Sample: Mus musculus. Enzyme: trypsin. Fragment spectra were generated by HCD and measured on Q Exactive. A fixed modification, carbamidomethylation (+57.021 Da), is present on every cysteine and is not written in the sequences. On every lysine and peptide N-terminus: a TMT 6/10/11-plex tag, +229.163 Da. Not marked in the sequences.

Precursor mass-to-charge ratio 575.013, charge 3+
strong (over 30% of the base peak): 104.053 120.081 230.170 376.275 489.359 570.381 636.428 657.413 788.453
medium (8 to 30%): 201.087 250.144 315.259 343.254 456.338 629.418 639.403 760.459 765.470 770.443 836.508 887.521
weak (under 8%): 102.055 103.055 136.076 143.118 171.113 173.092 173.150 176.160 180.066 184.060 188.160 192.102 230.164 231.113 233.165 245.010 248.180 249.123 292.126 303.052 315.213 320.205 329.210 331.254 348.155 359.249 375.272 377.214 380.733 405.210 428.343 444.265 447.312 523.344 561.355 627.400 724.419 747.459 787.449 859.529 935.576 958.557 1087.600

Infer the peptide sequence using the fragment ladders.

The neutral mass calculated from the precursor m/z 575.013 and charge 3+ is 1722.017 Da.

Beginning at water plus a proton (19.018), read the y ions from the C-terminus:
y1 376.275: +357.257 = K(+229.16)
y2 489.359: +113.084 = L/I
y3 636.428: +147.069 = F
y4 765.470: +129.042 = E
y5 836.508: +71.038 = A
y6 935.576: +99.068 = V
From the final y ion to the full peptide (MH+): 787.45 = a gap, left open

b ions read from the N-terminal end; the starting point is a proton (1.007):
b1 343.254: +342.247 = L/I with the terminal +229.16
b2 456.338: +113.084 = L/I
b3 570.381: +114.043 = N
b4 657.413: +87.032 = S
b5 788.453: +131.040 = M
b6 887.521: +99.068 = V
b7 958.557: +71.036 = A
b8 1087.600: +129.043 = E
Final b -> MH+ less water: 617.41 = a gap, left open

The peptide assignment is LINSMVAEFLK, for which the calculated mass is 1722.016 Da. Note that the steps do not separate L from I.

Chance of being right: 0.99
Assigned peaks:
376.28	y1
489.36	y2
636.43	y3
765.47	y4
836.51	y5
935.58	y6
343.25	b1
456.34	b2
570.38	b3
657.41	b4
788.45	b5
887.52	b6
958.56	b7
1087.60	b8
359.25	y1-NH3
747.46	y4-H2O
639.40	b4-H2O
770.44	b5-H2O
315.26	a1
428.34	a2
629.42	a4
760.46	a5
859.53	a6
143.12	VA-CO internal
171.11	VA internal
173.09	AE-CO internal
201.09	AE internal
348.16	AEF internal
102.06	immonium E
104.05	immonium M
120.08	immonium F
230.17	tag ion